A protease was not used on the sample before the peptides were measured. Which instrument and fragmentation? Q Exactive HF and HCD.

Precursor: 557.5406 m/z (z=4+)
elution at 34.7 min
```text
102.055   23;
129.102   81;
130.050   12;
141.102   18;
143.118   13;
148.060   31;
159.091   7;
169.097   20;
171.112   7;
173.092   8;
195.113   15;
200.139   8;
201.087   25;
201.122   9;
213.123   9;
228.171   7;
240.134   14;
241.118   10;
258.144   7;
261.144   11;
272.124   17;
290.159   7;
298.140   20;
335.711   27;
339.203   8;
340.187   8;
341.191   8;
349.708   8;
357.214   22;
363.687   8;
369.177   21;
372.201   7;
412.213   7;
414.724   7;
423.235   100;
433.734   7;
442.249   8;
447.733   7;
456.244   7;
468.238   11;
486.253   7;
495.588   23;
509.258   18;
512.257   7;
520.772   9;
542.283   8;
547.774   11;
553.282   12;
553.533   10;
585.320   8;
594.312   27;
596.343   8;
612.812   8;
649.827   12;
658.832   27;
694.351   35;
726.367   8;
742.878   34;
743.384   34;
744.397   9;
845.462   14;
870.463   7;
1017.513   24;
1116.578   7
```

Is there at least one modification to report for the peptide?
Nope.

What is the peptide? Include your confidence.
KEVKEEPAEAVGDWRKNIE
Certainty: secure, 99%

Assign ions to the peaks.
102.055 imm(E), 130.050 y1-H2O+, 141.102 int. PA-CO, 143.118 int. AV-CO, 148.060 y1+, 159.091 imm(W), 169.097 int. PA, 171.112 int. AV, 173.092 int. AE-CO, 201.087 int. AE, 228.171 int. VK, 240.134 b2-H2O+, 241.118 b2-NH3+, 258.144 b2+, 261.144 y2+, 272.124 int. AEA, 298.140 int. EPA, 339.203 b3-H2O+, 340.187 b3-NH3+, 357.214 b3+, 363.687 b6-NH3++, 369.177 int. PAEA, 372.201 b6++, 412.213 b7-NH3++, 414.724 y6-NH3++, 423.235 y6++, 447.733 b8-NH3++, 456.244 b8++, 486.253 y4-NH3+, 495.588 y13+++, 509.258 y8++, 512.257 b9-NH3++, 547.774 b10-NH3++, 553.282 precursor-NH3++++, 553.533 precursor-NH3++++ M+1, 594.312 y10++, 596.343 b5-H2O+, 649.827 y11-H2O++, 658.832 y11++, 694.351 y12++, 726.367 b6-NH3+, 742.878 y13++, 743.384 y13++ M+1, 845.462 y6+, 1017.513 y8+, 1116.578 y9+

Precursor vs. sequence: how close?
+2.3 ppm, based on a calculated m/z of 557.5393.

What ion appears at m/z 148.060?
The peak at m/z 148.060 comes from y1+, that is, the last residue (E), charge 1+.

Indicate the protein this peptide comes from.
Troponin I (B9VJM2), residues 141 to 159.

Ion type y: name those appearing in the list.
y1, y2, y6, y8, y9, y10, y11, y12 and y13.